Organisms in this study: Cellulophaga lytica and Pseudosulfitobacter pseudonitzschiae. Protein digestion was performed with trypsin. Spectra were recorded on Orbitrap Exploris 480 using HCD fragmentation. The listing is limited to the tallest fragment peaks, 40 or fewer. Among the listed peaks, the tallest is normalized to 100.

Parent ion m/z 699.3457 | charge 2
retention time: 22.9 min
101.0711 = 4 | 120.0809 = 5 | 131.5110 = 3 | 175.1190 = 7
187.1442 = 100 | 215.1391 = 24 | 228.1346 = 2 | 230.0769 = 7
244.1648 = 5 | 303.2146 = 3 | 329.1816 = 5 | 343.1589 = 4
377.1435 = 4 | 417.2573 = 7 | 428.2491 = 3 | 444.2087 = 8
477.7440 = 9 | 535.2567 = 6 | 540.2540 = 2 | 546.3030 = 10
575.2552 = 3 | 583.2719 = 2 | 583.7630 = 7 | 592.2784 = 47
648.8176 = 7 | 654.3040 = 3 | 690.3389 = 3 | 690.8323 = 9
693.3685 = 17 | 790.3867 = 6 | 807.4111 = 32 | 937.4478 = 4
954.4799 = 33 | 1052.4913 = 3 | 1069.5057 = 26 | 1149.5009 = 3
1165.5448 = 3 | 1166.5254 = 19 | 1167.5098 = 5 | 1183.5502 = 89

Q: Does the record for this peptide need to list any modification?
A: None.

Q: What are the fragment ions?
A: {"imm(F)": 120.0809, "y1": 175.1190, "a2": 187.1442, "b2": 215.1391, "IN internal": 228.1346, "ND internal": 230.0769, "y2": 303.2146, "b3": 329.1816, "IND internal": 343.1589, "NDF internal": 377.1435, "y3": 417.2573, "b4": 444.2087, "y7++": 477.7440, "y8++": 535.2567, "y4": 546.3030, "y9-H2O++": 583.2719, "y9-NH3++": 583.7630, "y9++": 592.2784, "y10++": 648.8176, "precursor-H2O++": 690.3389, "precursor-NH3++": 690.8323, "y5": 693.3685, "y6-NH3": 790.3867, "y6": 807.4111, "y7-NH3": 937.4478, "y7": 954.4799, "y8": 1069.5057, "y9-H2O": 1165.5448, "y9-NH3": 1166.5254, "y9": 1183.5502}

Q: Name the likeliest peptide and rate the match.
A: {"TINDFNFENKR": "very high, 99%"}

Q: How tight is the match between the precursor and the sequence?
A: theoretical_mz=699.3440; error=+2.4 ppm.

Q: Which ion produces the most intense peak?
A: At m/z 187.1442: a2, corresponding to the first 2 residues (TI), charge 1+, minus CO.

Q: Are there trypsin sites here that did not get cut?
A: 1: after K10.

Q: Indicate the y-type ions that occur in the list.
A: y1, y2, y3, y4, y5, y6, y7, y8, y9 and y10.